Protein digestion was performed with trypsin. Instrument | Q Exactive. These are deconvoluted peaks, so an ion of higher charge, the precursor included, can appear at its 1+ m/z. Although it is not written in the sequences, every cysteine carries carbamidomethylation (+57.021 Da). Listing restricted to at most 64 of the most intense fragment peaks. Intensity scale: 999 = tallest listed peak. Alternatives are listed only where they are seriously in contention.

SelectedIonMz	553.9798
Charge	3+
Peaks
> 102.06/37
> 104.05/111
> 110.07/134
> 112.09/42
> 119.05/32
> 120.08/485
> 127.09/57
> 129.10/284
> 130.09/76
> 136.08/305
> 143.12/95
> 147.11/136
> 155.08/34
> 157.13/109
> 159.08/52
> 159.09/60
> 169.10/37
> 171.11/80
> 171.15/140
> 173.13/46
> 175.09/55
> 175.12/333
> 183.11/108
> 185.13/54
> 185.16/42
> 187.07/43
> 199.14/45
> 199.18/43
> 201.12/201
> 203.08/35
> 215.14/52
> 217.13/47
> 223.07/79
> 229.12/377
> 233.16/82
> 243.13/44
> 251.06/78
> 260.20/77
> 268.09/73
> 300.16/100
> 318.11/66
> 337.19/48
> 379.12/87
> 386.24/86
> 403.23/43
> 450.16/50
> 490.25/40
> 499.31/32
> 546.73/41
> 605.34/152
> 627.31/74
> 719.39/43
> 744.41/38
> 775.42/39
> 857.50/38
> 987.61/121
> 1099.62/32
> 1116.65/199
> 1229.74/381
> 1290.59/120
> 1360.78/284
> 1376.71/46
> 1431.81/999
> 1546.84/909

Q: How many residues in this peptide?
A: 14 residues in total.

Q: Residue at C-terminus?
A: R, that is, arginine.

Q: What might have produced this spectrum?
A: IDAMIELLRPYGIR (99%)

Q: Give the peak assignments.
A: 102.06 -> imm. E | 104.05 -> imm. M | 112.09 -> imm. R-NH3 | 136.08 -> imm. Y | 143.12 -> GI-CO internal | 159.08 -> DA-CO internal | 171.11 -> GI internal | 175.09 -> AM-CO internal | 175.12 -> y1 | 187.07 -> DA internal | 201.12 -> a2 | 203.08 -> AM internal | 215.14 -> IE-CO internal | 229.12 -> b2 | 243.13 -> IE internal | 300.16 -> b3 | 318.11 -> DAM internal | 605.34 -> y5 | 744.41 -> y6-NH3 | 857.50 -> y7-NH3 | 987.61 -> y8 | 1099.62 -> y9-NH3 | 1116.65 -> y9 | 1229.74 -> y10 | 1360.78 -> y11 | 1431.81 -> y12 | 1546.84 -> y13